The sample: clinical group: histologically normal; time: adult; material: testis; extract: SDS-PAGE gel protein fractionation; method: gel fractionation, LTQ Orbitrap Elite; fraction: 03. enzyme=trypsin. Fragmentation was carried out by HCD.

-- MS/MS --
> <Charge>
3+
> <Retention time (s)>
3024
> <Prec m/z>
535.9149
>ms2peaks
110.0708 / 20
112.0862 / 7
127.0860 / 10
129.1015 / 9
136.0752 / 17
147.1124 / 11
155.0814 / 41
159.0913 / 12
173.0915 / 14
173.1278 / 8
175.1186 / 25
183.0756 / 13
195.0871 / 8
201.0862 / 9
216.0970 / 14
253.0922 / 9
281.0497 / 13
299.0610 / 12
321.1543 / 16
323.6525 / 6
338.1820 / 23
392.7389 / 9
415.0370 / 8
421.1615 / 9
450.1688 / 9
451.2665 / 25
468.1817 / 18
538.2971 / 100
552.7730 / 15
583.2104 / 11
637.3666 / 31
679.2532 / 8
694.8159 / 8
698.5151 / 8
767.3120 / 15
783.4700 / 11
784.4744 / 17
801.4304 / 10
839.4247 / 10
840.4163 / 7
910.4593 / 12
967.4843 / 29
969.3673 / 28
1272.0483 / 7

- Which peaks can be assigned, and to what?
  immonium H at 110.07; immonium R-NH3 at 112.09; immonium Y at 136.08; immonium W at 159.09; a2 at 173.09; y1 at 175.12; b2-H2O at 183.08; internal HG at 195.09; b2 at 201.09; internal GAS at 216.10; internal DH at 253.09; y2-NH3 at 321.15; y2 at 338.18; y3 at 451.27; y4 at 538.30; y10 2+ at 552.77; y5 at 637.37; y12-NH3 2+ at 694.82; b7 at 767.31; y7 at 839.42; y8 at 910.46; y9 at 967.48; b9 at 969.37

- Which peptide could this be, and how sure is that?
  [Acetyl]-GTWDHGASDVSLYR
Confidence in the match: 99%

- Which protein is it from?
  Collagen alpha-1(XII) chain (COL12A1, Q99715), residues 1673 to 1686.